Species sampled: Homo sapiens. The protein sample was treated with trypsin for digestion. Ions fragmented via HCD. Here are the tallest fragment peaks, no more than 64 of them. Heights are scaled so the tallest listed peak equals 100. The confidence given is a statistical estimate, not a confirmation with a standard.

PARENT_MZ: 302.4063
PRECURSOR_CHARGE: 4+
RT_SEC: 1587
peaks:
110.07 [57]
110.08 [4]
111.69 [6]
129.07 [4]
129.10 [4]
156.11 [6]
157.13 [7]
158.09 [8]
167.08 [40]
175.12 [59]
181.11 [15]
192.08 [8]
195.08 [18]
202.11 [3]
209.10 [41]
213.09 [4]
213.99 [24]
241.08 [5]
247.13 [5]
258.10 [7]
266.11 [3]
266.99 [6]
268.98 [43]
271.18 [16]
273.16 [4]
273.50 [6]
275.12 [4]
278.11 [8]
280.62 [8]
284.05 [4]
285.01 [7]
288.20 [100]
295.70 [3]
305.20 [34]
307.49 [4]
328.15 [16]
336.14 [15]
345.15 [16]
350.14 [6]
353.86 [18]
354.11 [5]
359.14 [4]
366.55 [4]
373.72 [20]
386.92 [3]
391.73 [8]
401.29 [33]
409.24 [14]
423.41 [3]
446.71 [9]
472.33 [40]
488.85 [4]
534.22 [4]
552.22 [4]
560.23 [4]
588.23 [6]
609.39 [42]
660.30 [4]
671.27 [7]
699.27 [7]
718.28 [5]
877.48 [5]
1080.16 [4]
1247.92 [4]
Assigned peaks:
H immonium	110.07
y1-NH3	158.09
y1	175.12
internal AH-CO	181.11
internal AH	209.10
b2-H2O	241.08
internal HH-CO	247.13
y2-NH3	271.18
y7^3	273.16
internal HH	275.12
y2	288.20
y5^2	305.20
b6-H2O^2	359.14
y6^2	373.72
y3	401.29
y7^2	409.24
y4	472.33
y5	609.39
Possible sequences:
#1 EEMAHHALLR (prob. 0.99)
PTMs: none | Molecular formula: C51H83N17O15S | Error: -1.2 ppm | Bonds covered: 7 of 9 | From protein: Ecto-ADP-ribosyltransferase 5 (ART5, Q96L15) | Taxon: Homo sapiens | Residues whose order the peaks leave open: E1-M3